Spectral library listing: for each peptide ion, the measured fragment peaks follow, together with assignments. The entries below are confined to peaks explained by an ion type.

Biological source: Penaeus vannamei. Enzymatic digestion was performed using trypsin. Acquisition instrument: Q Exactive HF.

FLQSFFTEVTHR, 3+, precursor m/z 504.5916
{101.071, 24} imm. Q
{110.071, 54} imm. H
{175.119, 54} y1
{233.164, 100} a2
{261.159, 16} b2
{312.176, 20} y2
{413.224, 51} y3
{512.293, 49} y4
{641.336, 47} y5
{742.384, 65} y6
{889.452, 38} y7
{1036.520, 18} y8
{1123.559, 17} y9
How sure: firm, 99%

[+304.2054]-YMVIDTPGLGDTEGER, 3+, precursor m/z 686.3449
{136.076, 56} imm. Y
{175.119, 100} y1
{468.273, 59} b1
{591.270, 38} y5
{599.312, 66} b2
{698.382, 70} b3
{763.320, 66} y7
{926.494, 30} b5
{933.426, 48} y9
{1030.479, 58} y10
How sure: firm, 99%